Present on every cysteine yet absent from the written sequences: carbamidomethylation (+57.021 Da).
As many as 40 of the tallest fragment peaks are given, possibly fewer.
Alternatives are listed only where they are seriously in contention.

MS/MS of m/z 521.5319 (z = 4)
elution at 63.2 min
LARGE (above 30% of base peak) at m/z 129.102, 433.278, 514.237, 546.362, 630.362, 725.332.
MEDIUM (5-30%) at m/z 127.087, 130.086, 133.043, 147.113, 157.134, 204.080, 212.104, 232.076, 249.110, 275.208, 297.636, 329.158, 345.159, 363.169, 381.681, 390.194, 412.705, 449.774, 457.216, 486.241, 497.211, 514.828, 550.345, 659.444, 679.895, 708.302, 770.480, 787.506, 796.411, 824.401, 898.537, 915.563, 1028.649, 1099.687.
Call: GRDQGPNVCALQQILGTKK
How sure: 99%
Molecular formula: C87H151N29O28S; Calculated mass: 2082.1004 Da; Bonds covered: 14 of 18; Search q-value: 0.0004; From protein: Periostin (Postn, Q62009); Protein positions: 38-56; Residues the ladder does not order: G1-D3, P6-N7, G16-T17
Assignments:
129.10	y1-H2O
130.09	y1-NH3
133.04	Imm-C(cam)
147.11	y1
204.08	int. CA-CO
212.10	int. PN
232.08	int. CA
249.11	b5-NH3 2+
275.21	y2
297.64	b6-NH3 2+
329.16	b3
345.16	int. CAL
363.17	b7 2+
412.71	b8 2+
433.28	y4
449.77	y8-NH3 2+
457.22	b4
486.24	a5
497.21	b5-NH3
514.24	b5
514.83	y9 2+
546.36	y5
550.35	y10 2+
630.36	y11 2+
659.44	y6
679.90	y12 2+
708.30	b7-NH3
725.33	b7
770.48	y7-NH3
787.51	y7
796.41	a8
824.40	b8
898.54	y8-NH3
915.56	y8
1028.65	y9
1099.69	y10

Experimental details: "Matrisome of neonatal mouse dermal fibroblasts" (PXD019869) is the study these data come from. The sample was sourced from Mus musculus. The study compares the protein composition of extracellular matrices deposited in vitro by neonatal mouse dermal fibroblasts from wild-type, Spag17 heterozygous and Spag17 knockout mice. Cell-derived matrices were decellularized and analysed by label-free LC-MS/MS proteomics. The sample: material: extracellular matrix deposited by neonatal dermal fibroblasts; genotype: Spag17 heterozygous; extract: decellularized matrix, urea solubilized, deglycosylated, Lys-C/trypsin digest. Digested with trypsin. MS/MS acquired on LTQ Orbitrap Velos.